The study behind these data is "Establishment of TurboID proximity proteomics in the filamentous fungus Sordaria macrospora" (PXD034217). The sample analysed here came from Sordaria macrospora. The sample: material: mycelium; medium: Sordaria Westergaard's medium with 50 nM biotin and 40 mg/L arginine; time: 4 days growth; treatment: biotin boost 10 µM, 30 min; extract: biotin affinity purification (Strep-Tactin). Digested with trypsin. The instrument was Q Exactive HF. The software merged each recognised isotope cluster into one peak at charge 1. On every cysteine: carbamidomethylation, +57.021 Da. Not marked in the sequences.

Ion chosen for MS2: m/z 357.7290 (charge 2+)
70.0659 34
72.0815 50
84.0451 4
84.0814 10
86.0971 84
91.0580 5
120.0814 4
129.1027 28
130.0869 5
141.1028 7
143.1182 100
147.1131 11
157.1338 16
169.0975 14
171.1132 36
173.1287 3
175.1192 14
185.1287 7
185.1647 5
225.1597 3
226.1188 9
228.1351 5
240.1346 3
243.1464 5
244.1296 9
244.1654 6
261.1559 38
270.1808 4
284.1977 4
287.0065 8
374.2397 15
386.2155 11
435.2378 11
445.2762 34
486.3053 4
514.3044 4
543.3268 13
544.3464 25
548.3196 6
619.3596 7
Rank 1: GLVAINK
Conf.: 95%
Formula: C32H59N9O9 | Calculated mass: 713.4436 Da | Precursor mass error: -0.2 ppm | Share of listed intensity explained: 74% | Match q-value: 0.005 | Order not fixed by the main ion series: G1-L2
Ion assignments: V immonium at 72.0815; K-NH3 immonium at 84.0814; L/I immonium at 86.0971; y1-H2O at 129.1027; y1-NH3 at 130.0869; a2 at 143.1182; y1 at 147.1131; AI-CO internal at 157.1338; b2 at 171.1132; AI internal at 185.1287; IN internal at 228.1351; y2-H2O at 243.1464; y2-NH3 at 244.1296; y2 at 261.1559; b3 at 270.1808; LVA internal at 284.1977; y3 at 374.2397; y4 at 445.2762; y5 at 544.3464